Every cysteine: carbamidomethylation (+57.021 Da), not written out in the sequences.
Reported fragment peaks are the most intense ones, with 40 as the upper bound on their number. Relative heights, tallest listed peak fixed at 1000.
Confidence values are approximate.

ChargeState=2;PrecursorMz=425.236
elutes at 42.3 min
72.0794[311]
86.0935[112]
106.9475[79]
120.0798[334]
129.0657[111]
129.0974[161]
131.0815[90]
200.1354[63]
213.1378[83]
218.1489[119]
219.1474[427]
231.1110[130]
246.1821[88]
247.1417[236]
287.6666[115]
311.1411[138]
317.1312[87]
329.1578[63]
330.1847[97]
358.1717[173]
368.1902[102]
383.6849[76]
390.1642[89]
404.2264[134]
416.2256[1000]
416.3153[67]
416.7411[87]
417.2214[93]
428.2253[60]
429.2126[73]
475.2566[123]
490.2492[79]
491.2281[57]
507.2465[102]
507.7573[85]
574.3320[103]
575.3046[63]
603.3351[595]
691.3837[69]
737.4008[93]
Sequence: FVIDEVK
Est. probability: 0.60
Lower-ranked matches: none
Fragment annotation:
603.3351 → y5+
219.1474 → a2+
120.0798 → Imm-F
72.0794 → Imm-V
247.1417 → b2+
475.2566 → b4+
86.0935 → Imm-L/I
246.1821 → y2+
490.2492 → y4+

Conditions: Derived from Morus alba. Digestion: trypsin. Note that the data were acquired on 6550 iFunnel Q-TOF LC/MS with CID fragmentation.